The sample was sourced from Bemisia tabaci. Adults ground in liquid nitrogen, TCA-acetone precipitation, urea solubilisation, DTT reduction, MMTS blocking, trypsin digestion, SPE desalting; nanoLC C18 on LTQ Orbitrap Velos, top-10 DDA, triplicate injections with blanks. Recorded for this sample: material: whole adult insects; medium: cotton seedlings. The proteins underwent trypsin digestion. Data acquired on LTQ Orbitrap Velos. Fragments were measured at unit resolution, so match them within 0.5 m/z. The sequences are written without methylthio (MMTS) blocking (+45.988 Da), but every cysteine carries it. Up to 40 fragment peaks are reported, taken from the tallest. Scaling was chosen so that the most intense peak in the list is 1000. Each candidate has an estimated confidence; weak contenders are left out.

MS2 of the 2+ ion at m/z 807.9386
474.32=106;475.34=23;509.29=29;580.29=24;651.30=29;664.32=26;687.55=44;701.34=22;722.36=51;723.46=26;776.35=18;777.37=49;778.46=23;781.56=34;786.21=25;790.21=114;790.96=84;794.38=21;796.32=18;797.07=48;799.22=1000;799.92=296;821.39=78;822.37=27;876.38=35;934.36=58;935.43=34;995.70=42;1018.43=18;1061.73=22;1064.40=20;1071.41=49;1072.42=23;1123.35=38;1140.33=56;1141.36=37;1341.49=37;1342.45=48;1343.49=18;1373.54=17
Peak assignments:
y5	509.29
y6	580.29
y7	651.30
b6-NH3	664.32
y14^2	687.55
y8	722.36
y8 13C	723.46
b7-H2O	776.35
b7-NH3	777.37
b7-NH3 13C	778.46
b7	794.38
prec-H2O^2	799.22
y9	821.39
y9 13C	822.37
b8-NH3	876.38
y10	934.36
y10 13C	935.43
b10-NH3	1018.43
y11	1071.41
y11 13C	1072.42
Interpretation: QLNSTHIVAAASAFGK
Conf.: 90%
Formula: C71H115N21O22; Precursor error: +6.2 ppm; Explained intensity: 60%; Backbone bonds with an ion: 8 of 15; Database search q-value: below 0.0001; Protein's organism: Bemisia tabaci